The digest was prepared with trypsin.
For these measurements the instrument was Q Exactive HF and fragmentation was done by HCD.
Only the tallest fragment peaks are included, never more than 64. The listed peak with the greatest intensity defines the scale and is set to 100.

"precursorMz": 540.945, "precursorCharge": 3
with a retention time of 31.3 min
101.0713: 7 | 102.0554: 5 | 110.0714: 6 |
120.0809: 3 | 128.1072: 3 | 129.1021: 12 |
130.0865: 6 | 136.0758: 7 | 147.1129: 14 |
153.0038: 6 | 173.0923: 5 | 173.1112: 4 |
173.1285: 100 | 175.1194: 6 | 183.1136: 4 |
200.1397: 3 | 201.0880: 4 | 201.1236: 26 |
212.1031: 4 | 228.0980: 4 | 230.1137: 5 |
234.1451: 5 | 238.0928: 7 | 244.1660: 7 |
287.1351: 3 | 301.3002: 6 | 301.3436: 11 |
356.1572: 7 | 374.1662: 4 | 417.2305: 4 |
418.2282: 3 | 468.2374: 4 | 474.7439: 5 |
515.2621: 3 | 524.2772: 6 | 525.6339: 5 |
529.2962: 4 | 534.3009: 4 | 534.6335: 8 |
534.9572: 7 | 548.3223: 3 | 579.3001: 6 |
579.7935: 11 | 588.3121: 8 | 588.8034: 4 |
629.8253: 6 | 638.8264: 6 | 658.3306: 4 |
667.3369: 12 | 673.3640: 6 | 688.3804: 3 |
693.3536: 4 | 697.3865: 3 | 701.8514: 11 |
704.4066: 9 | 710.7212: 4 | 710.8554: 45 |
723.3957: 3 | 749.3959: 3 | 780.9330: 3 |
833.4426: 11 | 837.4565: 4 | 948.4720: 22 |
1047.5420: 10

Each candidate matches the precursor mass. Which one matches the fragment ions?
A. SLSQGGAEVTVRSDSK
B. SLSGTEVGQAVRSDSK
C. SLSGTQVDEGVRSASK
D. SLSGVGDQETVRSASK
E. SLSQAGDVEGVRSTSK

C fits best. Matches (b and y ions) = 5 for A, 7 for B, 16 for C, 7 for D and 5 for E.

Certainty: 0.99
Peak annotations: {"147.1129": "y_1", "234.1451": "y_2", "548.3223": "y_5", "704.4066": "y_7", "833.4426": "y_8", "417.2305": "y_8^2", "948.4720": "y_9", "474.7439": "y_9^2", "1047.5420": "y_10", "524.2772": "y_10^2", "588.3121": "y_11^2", "638.8264": "y_12^2", "667.3369": "y_13^2", "710.8554": "y_14^2", "201.1236": "b_2", "673.3640": "b_7", "129.1021": "y_1-H2O", "130.0865": "y_1-NH3", "515.2621": "y_10-H2O^2", "579.3001": "y_11-H2O^2", "579.7935": "y_11-NH3^2", "629.8253": "y_12-H2O^2", "658.3306": "y_13-H2O^2", "701.8514": "y_14-H2O^2", "183.1136": "b_2-H2O", "173.1285": "a_2", "212.1031": "internal TQ-H2O", "230.1137": "internal TQ", "287.1351": "internal GTQ", "374.1662": "internal SGTQ", "101.0713": "immonium Q", "102.0554": "immonium E"}